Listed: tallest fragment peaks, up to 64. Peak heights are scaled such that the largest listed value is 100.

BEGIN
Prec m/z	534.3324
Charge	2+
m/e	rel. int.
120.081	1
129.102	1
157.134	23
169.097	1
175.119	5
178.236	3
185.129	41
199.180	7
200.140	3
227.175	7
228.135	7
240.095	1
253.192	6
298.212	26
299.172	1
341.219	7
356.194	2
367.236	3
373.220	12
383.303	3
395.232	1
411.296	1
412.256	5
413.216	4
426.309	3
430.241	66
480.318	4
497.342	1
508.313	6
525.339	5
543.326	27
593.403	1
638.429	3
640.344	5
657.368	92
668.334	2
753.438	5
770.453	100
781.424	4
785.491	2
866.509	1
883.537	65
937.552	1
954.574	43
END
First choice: IAILNIGPTR
Assignment confidence: 0.50
Other candidates: IALLNIGPTR - 0.50
Observed mass: 1066.650 Da
Interpreted peaks under the best match:
  175.119 y1
  373.220 y3
  430.241 y4
  543.326 y5
  657.368 y6
  770.453 y7
  883.537 y8
  954.574 y9
  185.129 b2
  298.212 b3
  411.296 b4
  525.339 b5
  638.429 b6
  356.194 y3-NH3
  413.216 y4-NH3
  640.344 y6-NH3
  866.509 y8-NH3
  937.552 y9-NH3
  508.313 b5-NH3
  157.134 a2
  383.303 a4
  497.342 a5
  199.180 int. IL-CO
  200.140 int. LN-CO
  227.175 int. IL
  228.135 int. LN
  341.219 int. ILN
  412.256 int. AILN

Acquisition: Organisms in this study: Spodoptera frugiperda and Trichoplusia ni. The digest was prepared with trypsin. Charge deconvolution was applied to those fragments whose charge was readable.